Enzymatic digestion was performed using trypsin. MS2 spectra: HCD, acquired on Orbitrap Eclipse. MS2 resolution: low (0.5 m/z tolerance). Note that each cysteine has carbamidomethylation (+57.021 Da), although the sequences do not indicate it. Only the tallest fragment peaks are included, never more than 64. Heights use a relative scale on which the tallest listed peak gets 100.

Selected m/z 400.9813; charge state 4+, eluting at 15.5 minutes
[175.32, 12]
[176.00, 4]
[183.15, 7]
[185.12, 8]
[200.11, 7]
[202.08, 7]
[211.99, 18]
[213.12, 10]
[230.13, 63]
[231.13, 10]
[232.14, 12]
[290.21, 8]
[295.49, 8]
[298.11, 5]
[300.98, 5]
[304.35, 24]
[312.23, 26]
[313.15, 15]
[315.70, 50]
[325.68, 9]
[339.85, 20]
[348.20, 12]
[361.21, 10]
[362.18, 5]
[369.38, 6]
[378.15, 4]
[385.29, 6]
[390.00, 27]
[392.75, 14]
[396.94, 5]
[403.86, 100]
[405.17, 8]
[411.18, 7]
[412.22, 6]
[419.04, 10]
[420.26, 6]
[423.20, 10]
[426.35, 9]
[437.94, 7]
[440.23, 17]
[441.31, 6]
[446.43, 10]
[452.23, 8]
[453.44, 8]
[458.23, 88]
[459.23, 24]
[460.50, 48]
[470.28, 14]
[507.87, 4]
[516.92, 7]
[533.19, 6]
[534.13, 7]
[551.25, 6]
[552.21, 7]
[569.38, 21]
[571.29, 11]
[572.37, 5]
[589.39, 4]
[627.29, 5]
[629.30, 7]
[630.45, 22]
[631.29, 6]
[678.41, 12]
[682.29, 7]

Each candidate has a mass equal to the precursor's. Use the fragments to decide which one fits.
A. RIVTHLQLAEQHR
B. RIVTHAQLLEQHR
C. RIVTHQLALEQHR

B
Matched b and y ions stand at 13 for A, 16 for B and 13 for C.

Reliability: 99%
Fragment annotation:
mz,ion
304.35,b5^2+
312.23,y2
339.85,b6^2+
369.38,b3
403.86,b7^2+
423.20,y3-NH3
440.23,y3
441.31,y3 isotope
460.50,b8^2+
470.28,b4
516.92,b9^2+
551.25,y4-H2O
569.38,y4
589.39,b5-H2O
678.41,b6